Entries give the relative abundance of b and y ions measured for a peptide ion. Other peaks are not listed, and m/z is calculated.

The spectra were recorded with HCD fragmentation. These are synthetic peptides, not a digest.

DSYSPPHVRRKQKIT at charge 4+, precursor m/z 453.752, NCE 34
120.066	200	y(1)
203.066	200	b(2)
233.150	30	y(2)
366.130	10	b(3)
389.247	20	y(9)^3+
421.598	110	y(10)^3+
453.162	10	b(4)
453.949	999	y(11)^3+
482.960	649	y(12)^3+
537.314	100	y(13)^3+
583.367	50	y(9)^2+
631.894	569	y(10)^2+
680.420	539	y(11)^2+
723.936	230	y(12)^2+

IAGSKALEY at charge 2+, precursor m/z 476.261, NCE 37
182.081	862	y(1)
185.128	999	b(2)
242.150	95	b(3)
311.124	63	y(2)
329.182	105	b(4)
424.208	11	y(3)
457.277	662	b(5)
495.245	21	y(4)
528.314	831	b(6)
623.340	137	y(5)
641.398	74	b(7)
710.372	53	y(6)
767.393	221	y(7)
770.441	42	b(8)
838.430	263	y(8)

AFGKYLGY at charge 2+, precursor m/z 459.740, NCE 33
182.081	599	y(1)
219.113	210	b(2)
239.103	370	y(2)
276.134	30	b(3)
352.187	80	y(3)
404.229	40	b(4)
424.221	80	y(7)^2+
515.250	130	y(4)
567.293	70	b(5)
643.345	100	y(5)
680.377	60	b(6)
700.366	999	y(6)
737.398	60	b(7)
847.435	90	y(7)

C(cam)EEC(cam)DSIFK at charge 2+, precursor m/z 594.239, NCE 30
147.113	669	y(1)
290.081	440	b(2)
294.181	589	y(2)
419.123	180	b(3)
494.297	240	y(4)
609.324	220	y(5)
769.355	460	y(6)
898.398	999	y(7)
1027.440	330	y(8)

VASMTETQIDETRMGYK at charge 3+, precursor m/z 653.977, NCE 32
147.113	210	y(1)
171.113	709	b(2)
258.145	320	b(3)
310.176	70	y(2)
367.198	80	y(3)
442.718	20	y(7)^2+
498.238	80	y(4)
500.232	30	y(8)^2+
556.774	20	y(9)^2+
620.803	90	y(10)^2+
654.339	759	y(5)
671.327	360	y(11)^2+
735.848	300	y(12)^2+
755.387	180	y(6)
786.372	799	y(13)^2+
851.892	200	y(14)^2+
884.429	280	y(7)
895.408	999	y(15)^2+
930.927	390	y(16)^2+
999.456	509	y(8)
1112.541	340	y(9)
1240.599	150	y(10)
1341.647	190	y(11)

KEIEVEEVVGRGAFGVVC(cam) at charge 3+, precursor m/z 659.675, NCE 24
179.048	789	y(1)
278.117	440	y(2)
434.207	20	y(4)
581.275	20	y(5)
599.340	10	b(5)
634.846	10	b(11)^2+
698.875	70	b(13)^2+
772.409	90	b(14)^2+
800.920	210	b(15)^2+
850.454	999	b(16)^2+
857.425	20	b(7)
899.989	929	b(17)^2+
922.456	30	y(9)
956.494	20	b(8)

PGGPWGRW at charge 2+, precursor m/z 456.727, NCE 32
155.081	180	b(2)
205.097	10	y(1)
212.103	120	b(3)
309.156	10	b(4)
351.180	130	y(5)^2+
354.682	20	b(7)^2+
379.690	30	y(6)^2+
418.220	140	y(3)
604.299	170	y(4)
701.352	180	y(5)
758.373	350	y(6)
815.395	999	y(7)

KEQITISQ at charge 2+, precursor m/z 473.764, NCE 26
147.076	609	y(1)
234.108	999	y(2)
258.145	30	b(2)
300.671	20	b(5)^2+
347.193	60	y(3)
386.203	50	b(3)
400.729	40	b(7)^2+
448.240	80	y(4)
499.287	190	b(4)
561.324	20	y(5)
600.335	200	b(5)
713.419	549	b(6)
800.451	270	b(7)